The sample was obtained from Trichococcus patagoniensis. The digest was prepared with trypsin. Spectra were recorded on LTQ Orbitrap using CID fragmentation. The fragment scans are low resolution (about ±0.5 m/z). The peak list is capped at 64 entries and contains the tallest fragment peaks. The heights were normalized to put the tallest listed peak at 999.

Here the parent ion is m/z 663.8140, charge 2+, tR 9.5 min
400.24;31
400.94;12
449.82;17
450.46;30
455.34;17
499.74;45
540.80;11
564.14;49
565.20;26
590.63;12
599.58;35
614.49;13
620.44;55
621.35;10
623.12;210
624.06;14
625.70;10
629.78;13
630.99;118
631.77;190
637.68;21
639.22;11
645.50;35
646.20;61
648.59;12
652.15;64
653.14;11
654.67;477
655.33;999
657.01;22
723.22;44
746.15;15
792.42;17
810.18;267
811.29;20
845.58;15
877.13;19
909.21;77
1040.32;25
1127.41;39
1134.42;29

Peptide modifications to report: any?
Yes: oxidation on M10.

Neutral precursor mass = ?
1325.613 Da, from (m/z − 1.00728) × 2.

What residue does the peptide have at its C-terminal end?
That is arginine (R).

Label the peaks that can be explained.
mz,ion
654.67,p-H2O(2+)
810.18,y7
909.21,y8
652.15,y5
564.14,y10(2+)
723.22,y6
1127.41,y10
599.58,y11(2+)
1134.42,b11-H2O
1040.32,y9
657.01,b7-H2O
811.29,y7 M+1
653.14,y5 M+1

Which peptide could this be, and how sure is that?
  QASMVSASDM(+15.99)KR (prob. 99%)

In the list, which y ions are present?
y5, y6, y7, y8, y9, y10 and y11.

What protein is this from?
Large ribosomal subunit protein bL35 (rpmI, A0A2T5IR04), residues 46 to 57.

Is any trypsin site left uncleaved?
1 left uncut: after K11.

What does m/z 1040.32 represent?
The ion y9 gives the peak at m/z 1040.32; it corresponds to the last 9 residues (MVSASDMKR), charge 1+.